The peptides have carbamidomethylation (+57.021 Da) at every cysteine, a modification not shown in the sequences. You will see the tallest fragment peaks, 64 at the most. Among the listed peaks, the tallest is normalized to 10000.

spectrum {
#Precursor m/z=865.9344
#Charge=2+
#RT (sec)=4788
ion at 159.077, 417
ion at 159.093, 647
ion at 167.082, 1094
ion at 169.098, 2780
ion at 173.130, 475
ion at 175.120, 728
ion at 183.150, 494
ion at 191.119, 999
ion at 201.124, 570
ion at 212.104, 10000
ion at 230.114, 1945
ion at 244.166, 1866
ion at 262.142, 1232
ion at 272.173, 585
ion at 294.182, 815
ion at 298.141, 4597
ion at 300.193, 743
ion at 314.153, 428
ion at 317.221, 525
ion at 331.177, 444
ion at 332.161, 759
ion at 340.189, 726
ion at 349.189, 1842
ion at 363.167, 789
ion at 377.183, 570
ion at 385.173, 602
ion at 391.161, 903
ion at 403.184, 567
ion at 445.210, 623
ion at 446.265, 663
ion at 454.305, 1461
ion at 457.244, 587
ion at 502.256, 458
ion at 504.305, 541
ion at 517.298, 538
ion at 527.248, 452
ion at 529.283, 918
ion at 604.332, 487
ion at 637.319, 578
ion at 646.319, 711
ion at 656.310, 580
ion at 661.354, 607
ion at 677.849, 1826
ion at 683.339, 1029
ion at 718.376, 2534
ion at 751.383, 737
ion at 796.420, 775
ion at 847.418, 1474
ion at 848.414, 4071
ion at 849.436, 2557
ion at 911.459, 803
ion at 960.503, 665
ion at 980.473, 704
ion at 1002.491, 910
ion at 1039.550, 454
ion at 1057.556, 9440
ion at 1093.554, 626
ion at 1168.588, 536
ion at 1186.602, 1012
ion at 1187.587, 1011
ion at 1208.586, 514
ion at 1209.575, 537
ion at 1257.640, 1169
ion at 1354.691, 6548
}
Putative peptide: GTAFPAEPLEGGSAAIDK
Assignment confidence: 99%
Not ruled out: -
Mods: none | Elemental formula: C76H119N19O27 | Mass error: +1.1 ppm | Cleavages seen: 14 of 17 | Protein: Electron transfer flavoprotein subunit alpha (A0A8R2LUX5) | Observed mass: 1729.854 Da | Residues the ladder does not order: G1-T2, A15-I16, D17-K18
Peak identities: 262.14 = y2, 446.27 = y4, 517.30 = y5, 604.33 = y6, 661.35 = y7, 718.38 = y8, 847.42 = y9, 960.50 = y10, 1057.56 = y11, 529.28 = y11(2+), 1186.60 = y12, 1257.64 = y13, 1354.69 = y14, 677.85 = y14(2+), 751.38 = y15(2+), 159.08 = b2, 230.11 = b3, 377.18 = b4, 1039.55 = y11-H2O, 1168.59 = y12-H2O, 212.10 = b3-H2O, 656.31 = b7-H2O, 349.19 = a4, 169.10 = internal PA, 298.14 = internal PAE, 340.19 = internal EPL, 445.21 = internal FPAE, 637.32 = internal PAEPLE

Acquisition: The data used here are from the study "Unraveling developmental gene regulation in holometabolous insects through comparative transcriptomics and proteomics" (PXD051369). This sample is of Bombyx mori origin. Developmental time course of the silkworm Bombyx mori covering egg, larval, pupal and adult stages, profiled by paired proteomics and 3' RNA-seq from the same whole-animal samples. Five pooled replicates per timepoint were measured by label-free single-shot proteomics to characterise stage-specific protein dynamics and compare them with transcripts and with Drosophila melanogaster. The sample: material: whole animal; time: pupa, day 3 post-pupation; stage: pupa. Enzymatic digestion was performed using trypsin. Which instrument and fragmentation? Orbitrap Exploris 480 and HCD.